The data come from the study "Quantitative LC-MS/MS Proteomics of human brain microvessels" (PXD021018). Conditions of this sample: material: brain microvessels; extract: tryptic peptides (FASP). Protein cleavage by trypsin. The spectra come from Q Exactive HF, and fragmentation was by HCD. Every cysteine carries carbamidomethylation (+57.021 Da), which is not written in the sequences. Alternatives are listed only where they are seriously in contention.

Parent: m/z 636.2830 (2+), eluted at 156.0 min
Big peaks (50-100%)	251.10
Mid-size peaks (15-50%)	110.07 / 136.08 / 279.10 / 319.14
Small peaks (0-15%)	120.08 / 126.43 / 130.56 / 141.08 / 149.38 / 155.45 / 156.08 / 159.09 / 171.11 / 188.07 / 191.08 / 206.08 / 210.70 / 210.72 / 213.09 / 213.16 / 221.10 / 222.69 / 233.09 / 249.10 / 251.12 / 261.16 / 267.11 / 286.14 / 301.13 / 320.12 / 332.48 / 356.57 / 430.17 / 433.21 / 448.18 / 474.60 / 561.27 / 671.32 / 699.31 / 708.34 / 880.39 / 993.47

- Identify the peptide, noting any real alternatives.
  DYLGDFIEHY
Posterior probability: 99%

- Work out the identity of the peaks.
  a(2) at 251.10, b(2) at 279.10, y(2) at 319.14, Imm-Y at 136.08, Imm-H at 110.07, y(7) at 880.39, Imm-F at 120.08, y(3) at 448.18, int. EH at 267.11, y(3)-H2O at 430.17, y(5) at 708.34, y(2)-H2O at 301.13, int. EH-H2O at 249.10, int. LGDF at 433.21, y(4) at 561.27, int. GDF at 320.12, int. LG at 171.11, y(8) at 993.47, int. LGD at 286.14, int. FI at 261.16

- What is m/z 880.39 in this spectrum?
  Peak at m/z 880.39, assigned y(7): the last 7 residues (GDFIEHY), charge 1+.

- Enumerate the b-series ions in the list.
  b2.